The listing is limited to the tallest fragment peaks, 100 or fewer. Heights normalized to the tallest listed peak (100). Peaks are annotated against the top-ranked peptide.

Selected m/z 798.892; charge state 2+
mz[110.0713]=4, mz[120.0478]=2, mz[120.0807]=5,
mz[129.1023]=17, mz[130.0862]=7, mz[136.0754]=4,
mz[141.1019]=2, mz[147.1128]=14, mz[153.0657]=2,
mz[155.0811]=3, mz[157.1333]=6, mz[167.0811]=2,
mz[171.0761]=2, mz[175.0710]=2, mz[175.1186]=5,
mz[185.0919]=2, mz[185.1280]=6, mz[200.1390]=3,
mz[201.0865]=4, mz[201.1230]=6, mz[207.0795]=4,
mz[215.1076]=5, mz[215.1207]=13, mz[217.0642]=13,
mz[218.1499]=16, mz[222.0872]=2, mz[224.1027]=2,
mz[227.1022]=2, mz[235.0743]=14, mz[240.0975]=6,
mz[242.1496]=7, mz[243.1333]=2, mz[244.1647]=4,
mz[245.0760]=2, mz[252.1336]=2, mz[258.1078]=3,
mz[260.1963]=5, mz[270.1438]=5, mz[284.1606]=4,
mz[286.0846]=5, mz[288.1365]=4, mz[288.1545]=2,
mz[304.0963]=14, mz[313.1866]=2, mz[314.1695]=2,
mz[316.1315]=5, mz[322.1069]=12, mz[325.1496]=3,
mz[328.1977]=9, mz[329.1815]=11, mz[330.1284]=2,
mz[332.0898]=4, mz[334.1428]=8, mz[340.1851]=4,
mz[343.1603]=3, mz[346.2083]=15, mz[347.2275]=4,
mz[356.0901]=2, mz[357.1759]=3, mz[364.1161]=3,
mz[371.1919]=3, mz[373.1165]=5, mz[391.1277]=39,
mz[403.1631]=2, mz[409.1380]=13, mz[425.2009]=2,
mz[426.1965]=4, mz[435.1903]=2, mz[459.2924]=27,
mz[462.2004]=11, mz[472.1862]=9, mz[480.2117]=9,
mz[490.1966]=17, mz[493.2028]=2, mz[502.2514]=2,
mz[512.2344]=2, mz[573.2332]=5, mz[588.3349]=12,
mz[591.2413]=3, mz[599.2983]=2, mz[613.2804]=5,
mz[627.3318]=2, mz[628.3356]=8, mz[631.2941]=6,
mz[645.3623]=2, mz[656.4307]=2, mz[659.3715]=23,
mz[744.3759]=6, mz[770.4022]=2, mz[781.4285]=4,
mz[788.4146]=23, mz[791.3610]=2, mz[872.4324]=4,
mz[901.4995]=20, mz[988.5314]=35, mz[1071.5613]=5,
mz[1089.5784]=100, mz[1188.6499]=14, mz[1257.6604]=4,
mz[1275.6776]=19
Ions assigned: {"y1": 147.11, "y2": 218.15, "y3": 346.21, "y4": 459.29, "y5": 588.33, "y6": 659.37, "y7": 788.41, "y8": 901.50, "y9": 988.53, "y10": 1089.58, "y11": 1188.65, "y12": 1275.68, "b2": 175.07, "b3": 322.11, "b4": 409.14, "y1-H2O": 129.10, "y1-NH3": 130.09, "y2-H2O": 200.14, "y2-NH3": 201.12, "y3-H2O": 328.20, "y3-NH3": 329.18, "y7-H2O": 770.40, "y10-H2O": 1071.56, "y12-H2O": 1257.66, "b3-CH4SO": 258.11, "b3-H2O": 304.10, "b4-H2O": 391.13, "b5-H2O": 490.20, "b6-H2O": 591.24, "b8-H2O": 791.36, "internal EA": 201.09, "internal SM[Oxidation]-CO": 207.08, "internal SM[Oxidation]-H2O": 217.06, "internal SM[Oxidation]": 235.07, "internal LQ": 242.15, "internal LE": 243.13, "internal SVT-H2O": 270.14, "internal SVT": 288.15, "internal LQA": 313.19, "internal LEA": 314.17, "internal M[Oxidation]SV-H2O": 316.13, "internal EAE": 330.13, "internal M[Oxidation]SV": 334.14, "internal ELQ": 371.19, "internal M[Oxidation]SVT": 435.19}
First choice: SSM[Oxidation]SVTSLEAELQAK
Match confidence: confident
Theoretical neutral mass: 1595.7713 Da; Intensity explained: 72%; Bonds covered: 13 of 14; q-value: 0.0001; Protein match: Sideroflexin-1 (SFXN1, Q9H9B4); Location: 291-305; Protein's organism: Homo sapiens; Order not fixed by the main ion series: none

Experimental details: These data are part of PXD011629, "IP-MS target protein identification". The sample: material: SDS-PAGE gel band of immunoprecipitate; treatment: immunoprecipitation with monoclonal antibody; extract: antibody pull-down, in-gel digest. For digestion, trypsin was used. The technique used to fragment the peptides was HCD.